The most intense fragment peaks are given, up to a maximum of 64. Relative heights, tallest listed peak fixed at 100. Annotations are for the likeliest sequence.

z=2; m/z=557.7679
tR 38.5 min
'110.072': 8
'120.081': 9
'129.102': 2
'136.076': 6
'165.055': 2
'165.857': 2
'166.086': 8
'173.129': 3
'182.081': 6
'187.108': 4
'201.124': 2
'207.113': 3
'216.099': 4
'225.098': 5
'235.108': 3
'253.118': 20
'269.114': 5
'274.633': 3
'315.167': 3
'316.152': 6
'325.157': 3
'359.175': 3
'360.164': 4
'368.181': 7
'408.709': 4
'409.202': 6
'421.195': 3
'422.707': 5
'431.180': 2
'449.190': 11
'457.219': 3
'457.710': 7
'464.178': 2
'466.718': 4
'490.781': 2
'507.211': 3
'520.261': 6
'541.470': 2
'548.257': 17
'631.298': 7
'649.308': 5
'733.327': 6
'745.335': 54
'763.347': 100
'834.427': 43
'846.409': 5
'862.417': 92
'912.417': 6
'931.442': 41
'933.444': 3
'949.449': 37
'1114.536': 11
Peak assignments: {"166.086": "y1", "253.118": "y2", "225.098": "b2", "449.190": "b4", "548.257": "b5", "274.633": "b5++", "649.308": "b6", "325.157": "b6++", "763.347": "b7", "862.417": "b8", "949.449": "b9", "235.108": "y2-H2O", "431.180": "b4-H2O", "631.298": "b6-H2O", "316.152": "b6-H2O++", "745.335": "b7-H2O", "422.707": "b8-H2O++", "931.442": "b9-H2O", "466.718": "b9-NH3++", "421.195": "a4", "520.261": "a5", "834.427": "a8", "173.129": "int. VT-CO", "187.108": "int. VS", "201.124": "int. VT", "216.099": "int. TN", "315.167": "int. VTN", "110.072": "immonium H", "120.081": "immonium F"}
Potential peptides:
1. HSSHVTNVSF, probability 0.99
Chemical formula: C48H71N15O16
Calculated monoisotopic mass: 1113.5203 Da
Precursor mass error: +0.8 ppm
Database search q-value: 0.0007
Protein match: Echinoderm microtubule-associated protein-like 4 (EML4, Q9HC35)
Protein positions: 833-842
Taxon: Homo sapiens
Neutral mass: 1113.521 Da
Residues the ladder does not order: H1-S2, S3-H4

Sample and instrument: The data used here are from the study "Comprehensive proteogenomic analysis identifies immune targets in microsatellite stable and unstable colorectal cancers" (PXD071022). Source species: Homo sapiens. Conditions of this sample: material: primary tumor tissue (colon); clinical group: colorectal adenocarcinoma; extract: HLA class I peptides (W6/32 immunoprecipitation). The workflow contained no protease digestion step. Analysis was carried out on Orbitrap Ascend.